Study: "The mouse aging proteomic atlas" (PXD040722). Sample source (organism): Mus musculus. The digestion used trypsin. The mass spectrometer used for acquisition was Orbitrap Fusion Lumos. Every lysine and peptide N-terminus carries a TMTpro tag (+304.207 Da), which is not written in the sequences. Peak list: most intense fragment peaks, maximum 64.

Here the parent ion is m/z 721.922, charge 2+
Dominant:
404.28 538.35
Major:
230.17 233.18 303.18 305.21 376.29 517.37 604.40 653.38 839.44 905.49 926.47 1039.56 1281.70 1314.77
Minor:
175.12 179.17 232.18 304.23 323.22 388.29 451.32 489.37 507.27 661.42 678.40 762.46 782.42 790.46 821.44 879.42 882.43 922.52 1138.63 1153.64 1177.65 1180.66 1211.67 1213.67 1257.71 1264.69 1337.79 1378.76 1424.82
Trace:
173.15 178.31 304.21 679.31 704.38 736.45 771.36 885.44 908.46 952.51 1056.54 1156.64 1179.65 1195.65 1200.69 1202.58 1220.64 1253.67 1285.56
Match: VLSGEDKS
Conf.: very high
Elemental formula: C50[13C]14H109N11[15N]4O21
Theoretical neutral mass: 1441.8274 Da
Explained intensity: 61%
Backbone bonds with an ion: 7 of 7
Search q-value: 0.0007
Residues the ladder does not order: none
What each peak is:
y2: 538.35
y3: 653.38
y4: 782.42
y5: 839.44
y6: 926.47
y7: 1039.56
b1: 404.28
b2: 517.37
b3: 604.40
b4: 661.42
b5: 790.46
b6: 905.49
b7: 1337.79
y5-H2O: 821.44
y6-H2O: 908.46
a1: 376.29
a2: 489.37
a5: 762.46
tag ion: 305.21